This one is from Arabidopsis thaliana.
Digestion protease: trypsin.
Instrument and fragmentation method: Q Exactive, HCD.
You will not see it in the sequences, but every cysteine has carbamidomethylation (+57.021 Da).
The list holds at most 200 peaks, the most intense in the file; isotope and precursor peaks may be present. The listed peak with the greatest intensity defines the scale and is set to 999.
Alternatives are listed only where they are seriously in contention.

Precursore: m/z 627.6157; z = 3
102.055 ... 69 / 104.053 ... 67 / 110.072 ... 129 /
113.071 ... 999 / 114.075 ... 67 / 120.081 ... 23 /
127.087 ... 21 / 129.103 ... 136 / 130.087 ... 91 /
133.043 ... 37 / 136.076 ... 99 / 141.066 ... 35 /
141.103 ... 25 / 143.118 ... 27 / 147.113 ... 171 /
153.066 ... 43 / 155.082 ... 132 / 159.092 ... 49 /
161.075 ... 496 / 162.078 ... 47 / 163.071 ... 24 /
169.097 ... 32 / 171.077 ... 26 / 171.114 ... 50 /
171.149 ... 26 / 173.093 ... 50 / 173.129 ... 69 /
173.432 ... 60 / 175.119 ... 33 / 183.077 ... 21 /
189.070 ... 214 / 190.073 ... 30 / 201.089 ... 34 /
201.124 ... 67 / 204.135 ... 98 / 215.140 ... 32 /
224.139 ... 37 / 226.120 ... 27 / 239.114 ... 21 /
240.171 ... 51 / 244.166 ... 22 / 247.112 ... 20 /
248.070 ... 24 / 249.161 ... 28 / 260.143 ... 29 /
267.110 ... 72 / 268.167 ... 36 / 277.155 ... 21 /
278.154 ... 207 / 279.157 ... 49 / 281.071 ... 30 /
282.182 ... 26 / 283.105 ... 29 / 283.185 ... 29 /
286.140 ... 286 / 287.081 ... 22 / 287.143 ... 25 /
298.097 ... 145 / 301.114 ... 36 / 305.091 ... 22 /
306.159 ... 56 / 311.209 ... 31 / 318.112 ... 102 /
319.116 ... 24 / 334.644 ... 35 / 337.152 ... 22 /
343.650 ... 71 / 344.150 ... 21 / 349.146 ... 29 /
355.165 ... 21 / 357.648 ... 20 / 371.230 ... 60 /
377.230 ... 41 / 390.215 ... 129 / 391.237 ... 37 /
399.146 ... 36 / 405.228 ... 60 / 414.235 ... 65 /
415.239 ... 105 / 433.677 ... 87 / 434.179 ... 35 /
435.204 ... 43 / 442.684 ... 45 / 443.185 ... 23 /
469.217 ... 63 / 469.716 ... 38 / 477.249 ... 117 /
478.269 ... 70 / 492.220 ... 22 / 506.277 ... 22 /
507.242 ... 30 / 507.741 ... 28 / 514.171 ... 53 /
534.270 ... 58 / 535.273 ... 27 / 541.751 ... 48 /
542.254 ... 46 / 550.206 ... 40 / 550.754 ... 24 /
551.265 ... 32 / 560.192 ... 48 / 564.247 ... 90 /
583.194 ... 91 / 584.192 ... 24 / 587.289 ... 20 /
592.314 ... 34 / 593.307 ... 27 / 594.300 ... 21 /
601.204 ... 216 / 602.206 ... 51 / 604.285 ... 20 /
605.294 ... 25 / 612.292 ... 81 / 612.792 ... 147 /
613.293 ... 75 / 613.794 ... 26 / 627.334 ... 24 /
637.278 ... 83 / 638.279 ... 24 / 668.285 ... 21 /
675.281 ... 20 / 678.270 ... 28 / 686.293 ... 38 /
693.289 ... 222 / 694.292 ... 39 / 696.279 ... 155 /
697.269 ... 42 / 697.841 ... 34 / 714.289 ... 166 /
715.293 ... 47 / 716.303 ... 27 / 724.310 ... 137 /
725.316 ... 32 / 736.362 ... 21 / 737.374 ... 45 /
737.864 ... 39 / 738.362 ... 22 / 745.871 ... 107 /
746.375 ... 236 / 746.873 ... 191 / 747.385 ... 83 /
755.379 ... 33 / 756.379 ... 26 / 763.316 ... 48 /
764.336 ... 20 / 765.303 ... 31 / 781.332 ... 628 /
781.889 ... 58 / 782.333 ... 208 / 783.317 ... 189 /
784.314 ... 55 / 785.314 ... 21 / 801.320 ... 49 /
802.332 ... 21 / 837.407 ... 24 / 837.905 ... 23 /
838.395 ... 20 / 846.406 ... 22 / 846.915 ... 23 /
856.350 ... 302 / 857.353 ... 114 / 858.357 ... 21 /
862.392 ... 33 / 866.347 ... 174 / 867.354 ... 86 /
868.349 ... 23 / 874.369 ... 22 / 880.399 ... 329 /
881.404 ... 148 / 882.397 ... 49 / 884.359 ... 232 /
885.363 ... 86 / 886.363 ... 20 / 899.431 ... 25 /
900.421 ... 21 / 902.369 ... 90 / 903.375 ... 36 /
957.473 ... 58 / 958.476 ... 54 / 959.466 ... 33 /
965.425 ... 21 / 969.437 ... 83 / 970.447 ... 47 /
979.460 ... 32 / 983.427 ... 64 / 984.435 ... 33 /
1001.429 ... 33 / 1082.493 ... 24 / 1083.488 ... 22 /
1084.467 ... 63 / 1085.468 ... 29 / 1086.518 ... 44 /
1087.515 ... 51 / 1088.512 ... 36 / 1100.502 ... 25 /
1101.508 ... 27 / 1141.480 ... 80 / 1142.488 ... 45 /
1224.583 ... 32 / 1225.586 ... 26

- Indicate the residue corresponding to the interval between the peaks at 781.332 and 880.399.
  The residue mass of valine (V) is 99.068, which matches the gap of 99.067.

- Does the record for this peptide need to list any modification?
  The answer is no.

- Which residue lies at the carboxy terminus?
  K (lysine).

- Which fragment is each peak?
  y7 = 781.332, y8 = 880.399, b8-H2O = 884.359, b5 = 601.204, y7 M+1 = 782.333, b7-H2O = 783.317, y1 = 147.113, b6 = 714.289, b6-H2O = 696.279, y8 M+1 = 881.404, b2 = 298.097, y6 = 724.310, y1-H2O = 129.103, immonium H = 110.072, y3 = 390.215, y4 = 477.249, y2 = 204.135, b5-H2O = 583.194, y1-NH3 = 130.087, b8 = 902.369, b8-H2O M+1 = 885.363, y5 = 637.278, b9-H2O = 983.427, b7-H2O M+1 = 784.314, b4 = 514.171, b5 M+1 = 602.206, immonium W = 159.092, b7 = 801.320, b10-H2O^2 = 541.751, y7-H2O = 763.316, b6 M+1 = 715.293, b10-H2O^2 M+1 = 542.254, b8-H2O^2 = 442.684, a6 = 686.293, a1 = 133.043, b8 M+1 = 903.375, b3 = 399.146, b9-H2O M+1 = 984.435, y8-H2O = 862.392, b9 = 1001.429, y9 = 979.460, y6 M+1 = 725.316, b6 M+2 = 716.303, b10 M+1 = 1101.508, b10 = 1100.502, y5 M+1 = 638.279, b5-H2O M+1 = 584.192, b10^2 = 550.754, b10-H2O = 1082.493, b8-H2O^2 M+1 = 443.185, GSC-H2O internal = 287.081, b9-H2O^2 = 492.220, a8 = 874.369, b10-H2O M+1 = 1083.488, GSC internal = 305.091, b7-H2O M+2 = 785.314, b8-H2O M+2 = 886.363, b6^2 = 357.648

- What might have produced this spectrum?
  CHTDSLSTVVGSCSWGK (prob. 0.99)

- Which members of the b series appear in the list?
  b2, b3, b4, b5, b6, b7, b8, b9 and b10.

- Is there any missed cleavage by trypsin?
  Zero missed sites.

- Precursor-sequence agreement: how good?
  m/z calculated: 627.6137. Resulting error: +3.2 ppm.